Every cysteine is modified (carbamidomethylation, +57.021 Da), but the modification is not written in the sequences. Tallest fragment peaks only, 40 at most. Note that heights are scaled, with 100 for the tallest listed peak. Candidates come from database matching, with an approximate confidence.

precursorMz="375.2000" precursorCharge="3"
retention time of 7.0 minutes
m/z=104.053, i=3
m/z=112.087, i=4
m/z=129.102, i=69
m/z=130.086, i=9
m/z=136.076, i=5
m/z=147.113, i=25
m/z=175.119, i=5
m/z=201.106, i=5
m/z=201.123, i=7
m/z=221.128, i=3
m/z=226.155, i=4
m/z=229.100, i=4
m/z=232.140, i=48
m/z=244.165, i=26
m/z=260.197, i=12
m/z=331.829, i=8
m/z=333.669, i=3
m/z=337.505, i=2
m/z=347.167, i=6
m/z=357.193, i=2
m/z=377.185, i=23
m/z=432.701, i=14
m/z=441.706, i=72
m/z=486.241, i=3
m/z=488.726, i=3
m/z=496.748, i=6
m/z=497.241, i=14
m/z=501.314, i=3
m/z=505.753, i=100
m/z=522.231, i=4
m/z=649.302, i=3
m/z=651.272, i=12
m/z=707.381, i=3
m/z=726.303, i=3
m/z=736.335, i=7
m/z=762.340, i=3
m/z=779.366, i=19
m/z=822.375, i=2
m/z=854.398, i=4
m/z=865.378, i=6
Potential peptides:
#1 IKESYRN(deam)GR	99%
Monoisotopic mass: 1122.5782 Da | Precursor error: -0.0 ppm | Share of listed intensity explained: 58% | Bonds covered: 7 of 8 | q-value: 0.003 | Source protein: ATP-dependent 6-phosphofructokinase, muscle type (PFKM, P08237) | Protein positions: 691-699
Peak annotations:
imm(R-NH3): 112.09
imm(Y): 136.08
y1: 175.12
y2: 232.14
y5²⁺: 333.67
y8³⁺: 337.51
y3: 347.17
y6²⁺: 377.19
y7-H2O²⁺: 432.70
y7²⁺: 441.71
y4-NH3: 486.24
y8-H2O²⁺: 496.75
y8-NH3²⁺: 497.24
y8²⁺: 505.75
int. SYRN(deam): 522.23
y5-NH3: 649.30
y6-NH3: 736.34
y7-NH3: 865.38

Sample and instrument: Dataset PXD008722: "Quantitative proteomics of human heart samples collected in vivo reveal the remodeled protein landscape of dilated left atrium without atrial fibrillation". The specimen is from Homo sapiens. The sample: material: right atrium biopsy; clinical group: mitral valve regurgitation; fraction: 12. The sample was digested using trypsin. For these measurements the instrument was Q Exactive and fragmentation was done by HCD.